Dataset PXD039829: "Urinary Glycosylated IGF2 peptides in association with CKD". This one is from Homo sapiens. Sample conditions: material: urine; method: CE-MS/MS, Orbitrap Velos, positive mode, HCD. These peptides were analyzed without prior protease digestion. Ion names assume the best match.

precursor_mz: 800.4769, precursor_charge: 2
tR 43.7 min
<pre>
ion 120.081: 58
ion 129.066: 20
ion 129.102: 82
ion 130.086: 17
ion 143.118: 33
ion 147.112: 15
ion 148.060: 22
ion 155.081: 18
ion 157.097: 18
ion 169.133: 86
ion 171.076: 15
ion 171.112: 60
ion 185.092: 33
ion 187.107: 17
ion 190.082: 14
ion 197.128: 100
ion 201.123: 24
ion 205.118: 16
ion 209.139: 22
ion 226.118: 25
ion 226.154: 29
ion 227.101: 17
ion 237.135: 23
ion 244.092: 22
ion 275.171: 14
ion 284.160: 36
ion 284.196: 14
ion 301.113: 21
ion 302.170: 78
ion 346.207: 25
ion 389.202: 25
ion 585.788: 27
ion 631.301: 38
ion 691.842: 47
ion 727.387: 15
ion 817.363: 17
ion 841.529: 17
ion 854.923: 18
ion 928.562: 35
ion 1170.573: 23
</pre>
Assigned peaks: 205.118 y2 +VS; 302.170 y3 +P; 389.202 y4 +S; 171.112 b2 +VA; 284.196 b3 +L; 187.107 y2-H2O; 284.160 y3-H2O; 143.118 a2; 120.081 imm. F
Interpretation: VALSPKKNIFISPVS
Confidence in the match: 90%
Modified residues: none
Formula: C75H126N18O20
Error: -0.2 ppm
Intensity explained: 27%
Backbone bonds with an ion: 5 of 14
Protein match: Corticosteroid-binding globulin (SERPINA6, P08185)
Position in protein: 55-69
Measured neutral mass: 1598.939 Da